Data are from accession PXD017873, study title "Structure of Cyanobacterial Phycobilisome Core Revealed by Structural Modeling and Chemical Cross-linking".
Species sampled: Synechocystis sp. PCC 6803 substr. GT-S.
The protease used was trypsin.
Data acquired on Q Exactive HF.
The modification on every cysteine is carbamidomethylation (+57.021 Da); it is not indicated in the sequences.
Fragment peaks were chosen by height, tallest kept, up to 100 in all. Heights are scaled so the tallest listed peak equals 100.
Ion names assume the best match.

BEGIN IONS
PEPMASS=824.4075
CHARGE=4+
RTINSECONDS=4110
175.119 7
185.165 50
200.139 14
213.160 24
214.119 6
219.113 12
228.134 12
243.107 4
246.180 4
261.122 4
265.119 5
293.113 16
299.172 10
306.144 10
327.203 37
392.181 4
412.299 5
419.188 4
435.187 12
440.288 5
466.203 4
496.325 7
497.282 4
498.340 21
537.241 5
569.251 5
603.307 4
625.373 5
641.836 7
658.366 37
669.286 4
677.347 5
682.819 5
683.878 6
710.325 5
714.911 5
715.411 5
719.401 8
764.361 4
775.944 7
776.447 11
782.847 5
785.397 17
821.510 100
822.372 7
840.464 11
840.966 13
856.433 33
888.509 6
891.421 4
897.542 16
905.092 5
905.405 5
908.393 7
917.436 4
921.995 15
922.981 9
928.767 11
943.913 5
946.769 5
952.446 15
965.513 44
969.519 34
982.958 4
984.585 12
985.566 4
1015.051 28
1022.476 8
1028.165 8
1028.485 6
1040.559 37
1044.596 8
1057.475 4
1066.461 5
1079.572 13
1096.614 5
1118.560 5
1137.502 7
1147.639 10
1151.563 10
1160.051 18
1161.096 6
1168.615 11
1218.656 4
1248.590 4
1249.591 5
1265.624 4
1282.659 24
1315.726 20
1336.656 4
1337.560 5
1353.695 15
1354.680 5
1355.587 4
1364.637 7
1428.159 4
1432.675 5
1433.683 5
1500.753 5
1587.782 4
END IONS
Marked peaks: y2 +VK at 246.180; y4 +HL at 496.325; y5 +E at 625.373; y6 +C at 785.397; y7 +A at 856.433; y8 +L at 969.519; y9 +A at 1040.559; y10 +Q at 1168.615; y11 +N at 1282.659; y11++ at 641.836; y12 +A at 1353.695; y12++ at 677.347; y13 +F at 1500.753; y14 +S at 1587.782; y16++ +DM at 917.436; y17++ +M at 982.958; y21++ at 1160.051; y25+++ at 905.092; y26+++ +A at 928.767; y27++ +A at 1428.159; y27+++ at 952.446; y29+++ +NL at 1028.165; b2 +LV at 213.160; b3 +N at 327.203; b4 +L at 440.288; y11-NH3 at 1265.624; y12-NH3 at 1336.656; y23-NH3++ at 1248.590; a2 at 185.165; AAA internal at 214.119; NLA internal at 299.172; SFA internal at 306.144
Best hit: LVNLAAAEGHPSAVMDMSFANQALACEHLVK
Reliability: 0.99
Elemental formula: C142H228N40O44S3; Calculated monoisotopic mass: 3293.5995 Da; Share of listed intensity explained: 39%; Bond coverage: 20 of 30; Order not shown by the fragments: L1-V2, A7-H10, P11-V14, D16-M17, H28-L29, V30-K31